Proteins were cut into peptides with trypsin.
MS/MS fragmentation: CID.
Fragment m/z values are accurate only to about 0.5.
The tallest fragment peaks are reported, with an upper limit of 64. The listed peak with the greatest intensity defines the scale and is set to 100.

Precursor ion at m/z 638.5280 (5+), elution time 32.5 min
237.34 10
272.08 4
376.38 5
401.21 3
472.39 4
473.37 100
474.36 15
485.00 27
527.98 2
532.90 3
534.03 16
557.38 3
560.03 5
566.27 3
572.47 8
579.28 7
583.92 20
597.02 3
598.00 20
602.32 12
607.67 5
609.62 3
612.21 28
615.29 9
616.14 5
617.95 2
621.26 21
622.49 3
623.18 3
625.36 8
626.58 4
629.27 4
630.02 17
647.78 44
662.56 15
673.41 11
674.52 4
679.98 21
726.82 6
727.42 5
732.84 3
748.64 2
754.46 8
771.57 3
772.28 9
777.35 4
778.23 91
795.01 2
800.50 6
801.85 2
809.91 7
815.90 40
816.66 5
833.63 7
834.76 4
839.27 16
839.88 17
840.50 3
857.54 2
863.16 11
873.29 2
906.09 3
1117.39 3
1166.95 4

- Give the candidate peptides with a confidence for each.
  1) [TMT6plex]-K[TMT6plex]AAAPAPEEEM[Oxidation]DEC[Carbamidomethyl]EQALAAEPK[TMT6plex] - high

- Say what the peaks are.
  237.34 is y(2)++; 376.38 is y(1); 473.37 is y(2); 474.36 is y(2) M+1; 485.00 is b(6)++; 598.00 is b(8)++; 602.32 is y(3); 662.56 is b(9)++; 673.41 is y(4); 674.52 is y(4) M+1; 857.54 is y(6)

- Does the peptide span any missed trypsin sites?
  1 missed: after K1.

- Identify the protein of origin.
  Elongation factor 1-gamma (EEF1G, P26641, Homo sapiens), residues 253 to 275 (other genes whose proteins hold it: 1).